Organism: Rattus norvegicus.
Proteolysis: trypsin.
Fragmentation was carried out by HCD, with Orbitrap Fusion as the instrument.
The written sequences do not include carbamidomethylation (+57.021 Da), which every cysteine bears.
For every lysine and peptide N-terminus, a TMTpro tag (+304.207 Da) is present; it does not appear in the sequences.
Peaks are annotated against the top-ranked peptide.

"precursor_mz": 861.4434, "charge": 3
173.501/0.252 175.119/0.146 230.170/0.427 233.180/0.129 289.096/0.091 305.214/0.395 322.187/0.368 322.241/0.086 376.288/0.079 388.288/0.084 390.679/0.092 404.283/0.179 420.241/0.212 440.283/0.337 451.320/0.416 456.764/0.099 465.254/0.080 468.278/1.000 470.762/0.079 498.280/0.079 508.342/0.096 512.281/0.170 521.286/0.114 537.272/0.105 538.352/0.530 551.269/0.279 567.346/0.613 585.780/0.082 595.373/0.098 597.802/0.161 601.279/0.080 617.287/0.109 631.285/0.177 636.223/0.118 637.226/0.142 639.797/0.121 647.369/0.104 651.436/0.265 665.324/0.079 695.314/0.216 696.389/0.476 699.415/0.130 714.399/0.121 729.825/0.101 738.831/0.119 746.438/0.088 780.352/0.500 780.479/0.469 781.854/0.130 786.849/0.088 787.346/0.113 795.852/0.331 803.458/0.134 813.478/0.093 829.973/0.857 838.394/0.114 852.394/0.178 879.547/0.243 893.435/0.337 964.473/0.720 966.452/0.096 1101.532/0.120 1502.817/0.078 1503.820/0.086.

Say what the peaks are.
451.320 [y1], 538.352 [y2], 651.436 [y3], 780.479 [y4], 879.547 [y5], 665.324 [b3], 780.352 [b4], 893.435 [b5], 964.473 [b6], 1101.532 [b7], 551.269 [b7²⁺], 631.285 [b8²⁺], 695.314 [b9²⁺], 738.831 [b10²⁺], 795.852 [b11²⁺], 852.394 [b12²⁺], 966.452 [b14²⁺], 729.825 [b10-H2O²⁺], 786.849 [b11-H2O²⁺], 787.346 [b11-NH3²⁺], 289.096 [int. CQ], 322.187 [int. LAH], 305.214 [tag ion]

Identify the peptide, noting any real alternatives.
CAEDLAHCQSNLVELSK (0.99)

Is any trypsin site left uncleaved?
There are none.

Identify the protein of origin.
Oxysterol-binding protein (Osbpl6, A6HMH4), residues 261 to 277.

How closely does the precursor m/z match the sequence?
The error is -1.6 ppm, given a calculated m/z of 861.4448.

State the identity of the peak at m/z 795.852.
The annotation at m/z 795.852 is b11²⁺, which stands for the first 11 residues (CAEDLAHCQSN), charge 2+.